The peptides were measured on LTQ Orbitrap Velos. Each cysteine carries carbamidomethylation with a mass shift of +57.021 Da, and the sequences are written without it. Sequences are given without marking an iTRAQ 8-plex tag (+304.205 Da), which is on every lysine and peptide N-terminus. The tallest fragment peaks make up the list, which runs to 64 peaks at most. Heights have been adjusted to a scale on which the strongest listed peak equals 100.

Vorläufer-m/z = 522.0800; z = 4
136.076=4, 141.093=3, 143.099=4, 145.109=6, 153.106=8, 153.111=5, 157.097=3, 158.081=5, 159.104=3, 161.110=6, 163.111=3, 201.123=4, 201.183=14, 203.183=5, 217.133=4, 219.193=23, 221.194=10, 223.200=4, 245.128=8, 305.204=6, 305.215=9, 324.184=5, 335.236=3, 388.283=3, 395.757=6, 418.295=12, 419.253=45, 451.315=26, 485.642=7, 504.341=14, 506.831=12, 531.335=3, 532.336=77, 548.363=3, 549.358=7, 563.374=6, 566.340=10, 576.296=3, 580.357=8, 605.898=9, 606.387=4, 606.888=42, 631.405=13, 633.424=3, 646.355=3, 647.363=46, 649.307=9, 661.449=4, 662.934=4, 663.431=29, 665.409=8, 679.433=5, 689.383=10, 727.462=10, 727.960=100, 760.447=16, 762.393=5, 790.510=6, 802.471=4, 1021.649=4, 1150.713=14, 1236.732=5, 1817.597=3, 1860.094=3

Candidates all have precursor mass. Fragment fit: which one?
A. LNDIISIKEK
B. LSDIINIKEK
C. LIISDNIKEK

A fits best. b and y ions that find a matching peak: 10 for A, 5 for B and 5 for C.

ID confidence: confident, 99%
What each peak is: 305.215 [cleaved tag], 418.295 [b1], 451.315 [y1], 504.341 [a2], 506.831 [y3^2], 532.336 [b2], 563.374 [y4^2], 580.357 [y2], 606.888 [y5^2], 633.424 [internal-SIK], 647.363 [b3], 663.431 [y6^2], 760.447 [b4]